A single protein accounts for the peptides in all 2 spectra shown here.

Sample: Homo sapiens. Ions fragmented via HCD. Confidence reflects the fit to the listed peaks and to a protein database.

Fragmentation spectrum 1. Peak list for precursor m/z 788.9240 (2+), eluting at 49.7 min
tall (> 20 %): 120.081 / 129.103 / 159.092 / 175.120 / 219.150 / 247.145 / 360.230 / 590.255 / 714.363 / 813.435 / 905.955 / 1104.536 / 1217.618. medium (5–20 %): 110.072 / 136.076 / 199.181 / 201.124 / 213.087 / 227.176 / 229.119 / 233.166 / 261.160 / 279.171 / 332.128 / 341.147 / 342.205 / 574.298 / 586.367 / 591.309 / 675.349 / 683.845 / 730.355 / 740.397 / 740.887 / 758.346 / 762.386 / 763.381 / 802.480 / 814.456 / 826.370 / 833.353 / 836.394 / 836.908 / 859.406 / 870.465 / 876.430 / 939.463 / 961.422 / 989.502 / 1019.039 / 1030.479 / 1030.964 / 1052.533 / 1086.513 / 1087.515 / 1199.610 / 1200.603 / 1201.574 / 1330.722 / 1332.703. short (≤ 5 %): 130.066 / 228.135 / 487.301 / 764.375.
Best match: VFLIDLNSTHGTFL - near certain
Fragment matches:
  110.072 imm. H
  120.081 imm. F
  199.181 internal LI-CO
  201.124 internal ID-CO
  219.150 a2
  227.176 internal LI
  228.135 internal LN
  229.119 internal ID
  247.145 b2
  261.160 y2-H2O
  279.171 y2
  342.205 internal LID
  360.230 b3
  574.298 y5
  675.349 y6
  714.363 b13-H2O²⁺
  762.386 y7
  859.406 y8-NH3
  876.430 y8
  989.502 y9
  1086.513 y10-H2O
  1087.515 y10-NH3
  1104.536 y10
  1199.610 y11-H2O
  1200.603 y11-NH3
  1217.618 y11
  1330.722 y12

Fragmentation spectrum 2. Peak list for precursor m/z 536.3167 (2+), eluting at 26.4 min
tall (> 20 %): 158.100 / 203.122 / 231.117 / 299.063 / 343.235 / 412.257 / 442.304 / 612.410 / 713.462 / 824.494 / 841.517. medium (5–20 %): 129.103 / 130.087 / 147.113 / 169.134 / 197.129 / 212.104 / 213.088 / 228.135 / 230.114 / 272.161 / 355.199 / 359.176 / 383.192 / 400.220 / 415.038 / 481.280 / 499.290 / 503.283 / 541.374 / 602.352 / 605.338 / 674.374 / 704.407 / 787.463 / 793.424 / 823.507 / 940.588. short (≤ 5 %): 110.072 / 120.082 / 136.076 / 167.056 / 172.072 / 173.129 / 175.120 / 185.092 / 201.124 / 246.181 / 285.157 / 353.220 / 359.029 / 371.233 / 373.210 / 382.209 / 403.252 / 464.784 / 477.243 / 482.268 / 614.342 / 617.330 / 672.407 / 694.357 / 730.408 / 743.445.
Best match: MVQTAVVPVK - near certain
Fragment matches:
  129.103 y1-H2O
  130.087 y1-NH3
  147.113 y1
  169.134 internal VP-CO
  197.129 internal VP
  203.122 a2
  212.104 internal QT-H2O
  228.135 internal VQ
  230.114 internal QT
  231.117 b2
  246.181 y2
  272.161 internal TAV
  343.235 y3
  359.176 b3
  371.233 internal TAVV
  400.220 internal VQTA
  412.257 y8-H2O²⁺
  442.304 y4
  541.374 y5
  612.410 y6
  713.462 y7
  823.507 y8-H2O
  824.494 y8-NH3
  841.517 y8
  940.588 y9

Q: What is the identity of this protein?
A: Nuclear inhibitor of protein phosphatase 1 (PPP1R8, Q12972).

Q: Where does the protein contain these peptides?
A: VFLIDLNSTHGTFL (83-96), MVQTAVVPVK (225-234).

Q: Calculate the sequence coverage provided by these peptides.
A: 24 of its 351 residues (7%).